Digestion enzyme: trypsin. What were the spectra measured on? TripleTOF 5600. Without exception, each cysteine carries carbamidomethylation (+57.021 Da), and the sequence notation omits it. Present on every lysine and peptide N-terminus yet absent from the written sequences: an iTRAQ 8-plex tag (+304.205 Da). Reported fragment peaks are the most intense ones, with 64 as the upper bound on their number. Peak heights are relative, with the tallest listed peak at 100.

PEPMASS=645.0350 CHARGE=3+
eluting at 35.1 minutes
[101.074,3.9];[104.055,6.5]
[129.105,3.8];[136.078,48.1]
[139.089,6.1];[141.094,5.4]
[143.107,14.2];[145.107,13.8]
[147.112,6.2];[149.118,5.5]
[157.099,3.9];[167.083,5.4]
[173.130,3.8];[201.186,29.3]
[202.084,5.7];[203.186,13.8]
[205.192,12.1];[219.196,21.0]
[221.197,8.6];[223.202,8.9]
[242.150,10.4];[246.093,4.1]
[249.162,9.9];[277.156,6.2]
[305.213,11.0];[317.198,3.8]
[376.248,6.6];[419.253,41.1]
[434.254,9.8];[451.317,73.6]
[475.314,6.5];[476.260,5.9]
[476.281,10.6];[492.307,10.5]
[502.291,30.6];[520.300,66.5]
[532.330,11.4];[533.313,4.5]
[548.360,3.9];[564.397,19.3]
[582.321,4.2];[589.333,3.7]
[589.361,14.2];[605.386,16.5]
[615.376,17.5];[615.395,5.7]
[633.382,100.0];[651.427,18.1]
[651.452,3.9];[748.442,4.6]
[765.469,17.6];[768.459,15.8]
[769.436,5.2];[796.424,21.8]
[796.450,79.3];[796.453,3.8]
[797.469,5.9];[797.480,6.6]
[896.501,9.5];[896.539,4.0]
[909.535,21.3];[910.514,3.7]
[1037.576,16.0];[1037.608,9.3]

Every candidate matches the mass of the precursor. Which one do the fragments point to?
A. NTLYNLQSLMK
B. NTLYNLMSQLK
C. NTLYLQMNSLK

C
Matched b and y ion counts: 5 for A, 6 for B and 11 for C.

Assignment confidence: very likely, 90%
Competing matches: NTIYLQMNSLK - long shot, 5%
Identified fragments for the leading candidate:
y_1	451.317
y_2	564.397
y_3	651.427
y_4	765.469
y_5	896.501
b_1	419.253
b_2	520.300
b_3	633.382
b_4	796.450
b_5	909.535
b_6	1037.608
y_4-17	748.442
b_2-18	502.291
b_3-18	615.376
a_2	492.307
a_3	605.386
internal LQ	242.150
M immonium	104.055
Y immonium	136.078
cleaved tag	305.213